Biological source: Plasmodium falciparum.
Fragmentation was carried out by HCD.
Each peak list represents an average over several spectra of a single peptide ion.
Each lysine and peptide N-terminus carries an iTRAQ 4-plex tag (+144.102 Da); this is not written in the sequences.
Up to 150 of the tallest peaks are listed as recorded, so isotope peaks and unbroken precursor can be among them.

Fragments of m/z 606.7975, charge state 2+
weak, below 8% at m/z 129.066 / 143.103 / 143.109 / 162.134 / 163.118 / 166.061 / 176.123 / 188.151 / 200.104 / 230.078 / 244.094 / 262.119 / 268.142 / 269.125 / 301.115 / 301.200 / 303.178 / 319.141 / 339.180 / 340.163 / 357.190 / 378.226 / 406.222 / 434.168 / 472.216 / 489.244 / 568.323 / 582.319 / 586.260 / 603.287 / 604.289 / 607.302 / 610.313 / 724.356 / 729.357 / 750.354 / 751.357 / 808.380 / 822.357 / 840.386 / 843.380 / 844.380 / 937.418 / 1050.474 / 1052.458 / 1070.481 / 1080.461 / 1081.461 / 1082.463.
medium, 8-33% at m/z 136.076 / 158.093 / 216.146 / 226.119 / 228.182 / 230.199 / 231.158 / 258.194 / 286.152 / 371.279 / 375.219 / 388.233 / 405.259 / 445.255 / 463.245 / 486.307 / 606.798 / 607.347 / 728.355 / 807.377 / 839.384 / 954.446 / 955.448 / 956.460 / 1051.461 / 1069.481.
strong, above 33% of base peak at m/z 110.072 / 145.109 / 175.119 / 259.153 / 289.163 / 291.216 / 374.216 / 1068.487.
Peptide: NFGFNDAQR, 99%
Mods: only the fixed ones
Calculated mass: 1211.5805 Da
Bonds covered: 8 of 8
Residues whose order the peaks leave open: none
Ions assigned: 175.119: y1 | 303.178: y2 | 374.216: y3 | 489.244: y4 | 603.287: y5 | 750.354: y6 | 807.377: y7 | 954.446: y8 | 259.153: b1 | 406.222: b2 | 463.245: b3 | 610.313: b4 | 724.356: b5 | 839.384: b6 | 158.093: y1-17 | 286.152: y2-17 | 357.190: y3-17 | 472.216: y4-17 | 586.260: y5-17 | 937.418: y8-17 | 822.357: b6-17 | 231.158: a1 | 378.226: a2 | 582.319: a4 | 606.798: prec^2 | 301.115: internal-NDA | 319.141: internal-GFN | 434.168: internal-GFND | 145.109: whole tag | 176.123: y1+i | 375.219: y3+i | 604.289: y5+i | 607.302: prec^2+i | 751.357: y6+i | 808.380: y7+i | 840.386: b6+i | 955.448: y8+i | 956.460: y8+2i